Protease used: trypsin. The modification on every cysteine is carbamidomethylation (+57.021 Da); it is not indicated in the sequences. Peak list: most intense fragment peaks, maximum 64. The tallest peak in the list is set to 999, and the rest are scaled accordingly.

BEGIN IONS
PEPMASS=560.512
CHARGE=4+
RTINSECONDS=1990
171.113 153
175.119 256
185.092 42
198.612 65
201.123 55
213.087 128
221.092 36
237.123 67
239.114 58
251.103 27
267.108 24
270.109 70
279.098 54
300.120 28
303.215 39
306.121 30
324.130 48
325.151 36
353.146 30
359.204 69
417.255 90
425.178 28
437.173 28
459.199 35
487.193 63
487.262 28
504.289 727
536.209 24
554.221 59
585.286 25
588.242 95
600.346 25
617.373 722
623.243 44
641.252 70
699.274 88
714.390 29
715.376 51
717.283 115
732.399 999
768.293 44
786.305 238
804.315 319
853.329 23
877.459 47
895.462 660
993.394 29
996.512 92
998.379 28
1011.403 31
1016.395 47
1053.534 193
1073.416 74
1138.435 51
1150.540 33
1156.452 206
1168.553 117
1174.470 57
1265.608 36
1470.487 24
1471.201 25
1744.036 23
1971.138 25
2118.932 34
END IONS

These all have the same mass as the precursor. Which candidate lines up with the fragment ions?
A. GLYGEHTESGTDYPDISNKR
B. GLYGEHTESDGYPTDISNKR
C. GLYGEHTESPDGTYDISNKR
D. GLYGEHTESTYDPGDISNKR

Candidate C.

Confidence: almost certain
Matched peaks: 171.113 (b2+); 175.119 (y1+); 185.092 (int SP); 201.123 (int IS); 213.087 (int PD); 221.092 (int YG); 239.114 (int HT); 251.103 (int YD-CO); 267.108 (int EH); 270.109 (int PDG); 279.098 (int YD); 300.120 (int SPD); 303.215 (y2+); 306.121 (int GEH-H2O); 324.130 (int GEH); 417.255 (y3+); 425.178 (int GEHT); 487.193 (int YGEH); 487.262 (y4-NH3+); 504.289 (y4+); 600.346 (y5-NH3+); 617.373 (y5+); 714.390 (y6-H2O+); 715.376 (y6-NH3+); 732.399 (y6+); 877.459 (y7-H2O+); 895.462 (y7+); 996.512 (y8+); 1053.534 (y9+); 1150.540 (y10-H2O+); 1168.553 (y10+); 1265.608 (y11+)